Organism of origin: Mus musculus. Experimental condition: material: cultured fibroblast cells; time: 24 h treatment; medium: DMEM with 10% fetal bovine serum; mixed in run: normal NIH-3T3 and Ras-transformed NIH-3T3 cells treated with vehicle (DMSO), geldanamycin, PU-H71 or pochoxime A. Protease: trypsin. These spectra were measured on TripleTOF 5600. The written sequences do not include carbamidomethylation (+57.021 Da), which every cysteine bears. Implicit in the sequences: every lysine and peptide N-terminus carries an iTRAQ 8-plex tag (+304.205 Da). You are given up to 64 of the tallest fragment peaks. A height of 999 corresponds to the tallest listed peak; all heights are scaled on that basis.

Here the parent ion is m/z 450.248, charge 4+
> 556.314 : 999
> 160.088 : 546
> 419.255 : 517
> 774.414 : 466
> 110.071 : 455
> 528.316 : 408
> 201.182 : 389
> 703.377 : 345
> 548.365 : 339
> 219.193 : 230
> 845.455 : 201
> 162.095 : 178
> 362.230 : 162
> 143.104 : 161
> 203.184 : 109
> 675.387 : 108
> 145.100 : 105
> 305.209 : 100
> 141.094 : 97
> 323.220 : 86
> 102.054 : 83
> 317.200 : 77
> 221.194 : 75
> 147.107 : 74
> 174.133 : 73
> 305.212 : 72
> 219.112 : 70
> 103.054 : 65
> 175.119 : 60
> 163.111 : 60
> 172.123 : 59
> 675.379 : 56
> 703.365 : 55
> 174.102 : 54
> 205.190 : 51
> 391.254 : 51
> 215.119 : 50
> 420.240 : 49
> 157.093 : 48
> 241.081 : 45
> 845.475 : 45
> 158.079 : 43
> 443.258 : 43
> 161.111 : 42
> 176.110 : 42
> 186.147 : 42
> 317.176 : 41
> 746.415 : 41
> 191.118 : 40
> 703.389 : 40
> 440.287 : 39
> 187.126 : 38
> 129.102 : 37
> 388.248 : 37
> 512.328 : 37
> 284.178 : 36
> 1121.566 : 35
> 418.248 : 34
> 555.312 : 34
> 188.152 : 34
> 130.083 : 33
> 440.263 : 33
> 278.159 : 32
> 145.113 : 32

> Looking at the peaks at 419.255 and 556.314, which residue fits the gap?
The observed gap, 137.059, agrees with the residue mass of histidine (H), 137.059.

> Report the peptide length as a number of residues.
11 residues long.

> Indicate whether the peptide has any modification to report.
None.

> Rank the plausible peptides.
GGHFAAFEEPK [99%]

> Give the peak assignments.
immonium E at 102.054 | immonium H at 110.071 | int(FA-28) at 191.118 | int(FA) at 219.112 | whole tag at 305.212 | b1 at 362.230 | a2 at 391.254 | b2 at 419.255 | a3 at 528.316 | y2 at 548.365 | b3 at 556.314 | a4 at 675.387 | b4 at 703.377 | b5 at 774.414 | b6 at 845.455 | b8 at 1121.566

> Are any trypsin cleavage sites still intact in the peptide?
The peptide contains none.

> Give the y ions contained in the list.
y2.

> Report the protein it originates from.
Epoxide hydrolase 1 (Ephx1, Q9D379), residues 429 to 439.

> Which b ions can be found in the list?
b1, b2, b3, b4, b5, b6 and b8.